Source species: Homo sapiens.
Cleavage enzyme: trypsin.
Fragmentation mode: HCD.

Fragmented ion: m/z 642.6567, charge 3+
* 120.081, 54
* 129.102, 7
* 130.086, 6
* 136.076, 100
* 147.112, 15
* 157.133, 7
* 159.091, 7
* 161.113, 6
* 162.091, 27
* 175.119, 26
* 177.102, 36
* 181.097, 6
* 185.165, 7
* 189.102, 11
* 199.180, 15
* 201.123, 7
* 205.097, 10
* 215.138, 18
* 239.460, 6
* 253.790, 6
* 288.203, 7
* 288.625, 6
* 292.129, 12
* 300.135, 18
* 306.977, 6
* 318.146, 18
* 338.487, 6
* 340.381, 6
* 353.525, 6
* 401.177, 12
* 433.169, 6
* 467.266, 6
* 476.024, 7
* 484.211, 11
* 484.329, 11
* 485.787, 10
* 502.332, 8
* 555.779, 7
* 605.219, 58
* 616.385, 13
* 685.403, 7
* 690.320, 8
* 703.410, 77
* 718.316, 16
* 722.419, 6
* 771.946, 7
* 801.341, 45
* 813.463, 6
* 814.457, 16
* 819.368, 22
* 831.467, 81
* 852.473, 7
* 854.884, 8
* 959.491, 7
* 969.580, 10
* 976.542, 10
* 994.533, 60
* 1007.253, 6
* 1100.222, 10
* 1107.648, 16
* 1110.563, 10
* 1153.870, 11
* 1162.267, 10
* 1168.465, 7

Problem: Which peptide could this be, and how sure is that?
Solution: [Acetyl]-FQDGDLTLYQSNTILR (high)

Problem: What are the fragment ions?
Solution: 120.081 F immonium, 136.076 Y immonium, 162.091 a1, 175.119 y1, 215.138 internal LT, 288.203 y2, 292.129 internal YQ, 300.135 b2-H2O, 318.146 b2, 433.169 b3, 484.329 y4-H2O, 502.332 y4, 605.219 b5, 616.385 y5, 685.403 y6-H2O, 703.410 y6, 718.316 b6, 801.341 b7-H2O, 813.463 y7-H2O, 831.467 y7, 994.533 y8

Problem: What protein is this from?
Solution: Glutathione S-transferase P (GSTP1, P09211), residues 56 to 71.